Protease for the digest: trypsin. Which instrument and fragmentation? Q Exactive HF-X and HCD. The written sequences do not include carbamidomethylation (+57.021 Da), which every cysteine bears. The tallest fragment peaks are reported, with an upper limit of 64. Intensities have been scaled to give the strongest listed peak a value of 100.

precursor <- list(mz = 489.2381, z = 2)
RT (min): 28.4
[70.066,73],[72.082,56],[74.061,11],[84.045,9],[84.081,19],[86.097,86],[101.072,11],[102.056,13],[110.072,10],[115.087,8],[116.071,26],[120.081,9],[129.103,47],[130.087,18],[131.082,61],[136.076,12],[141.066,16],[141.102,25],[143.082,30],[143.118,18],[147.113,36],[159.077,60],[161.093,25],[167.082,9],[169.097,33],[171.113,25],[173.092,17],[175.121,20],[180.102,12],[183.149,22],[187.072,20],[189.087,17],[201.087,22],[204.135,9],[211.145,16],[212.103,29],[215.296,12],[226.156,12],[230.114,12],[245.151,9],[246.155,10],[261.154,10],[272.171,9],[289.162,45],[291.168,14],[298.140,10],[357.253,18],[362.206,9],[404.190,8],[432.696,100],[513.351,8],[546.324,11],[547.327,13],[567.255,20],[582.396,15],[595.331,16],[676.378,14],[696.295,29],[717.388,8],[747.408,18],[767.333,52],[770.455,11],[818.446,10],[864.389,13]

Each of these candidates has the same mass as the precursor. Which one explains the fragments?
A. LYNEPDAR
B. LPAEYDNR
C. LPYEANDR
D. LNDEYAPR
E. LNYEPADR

B, namely LPAEYDNR. Number of matched b and y ions: 4 for A, 9 for B, 6 for C, 4 for D and 3 for E.

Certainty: firm
Assignments: 70.066 immonium P | 84.045 immonium E-H2O | 86.097 immonium L/I | 102.056 immonium E | 136.076 immonium Y | 175.121 y1 | 183.149 a2 | 211.145 b2 | 289.162 y2 | 298.140 int. PAE | 404.190 y3 | 432.696 y7^2+ | 567.255 y4 | 696.295 y5 | 767.333 y6 | 864.389 y7
Likely interfering peptide: ASAAEALASGK (2+), giving 147.113 y1 | 159.077 b2 | 204.135 y2 | 230.114 b3 | 291.168 y3 | 362.206 y4 | 546.324 y6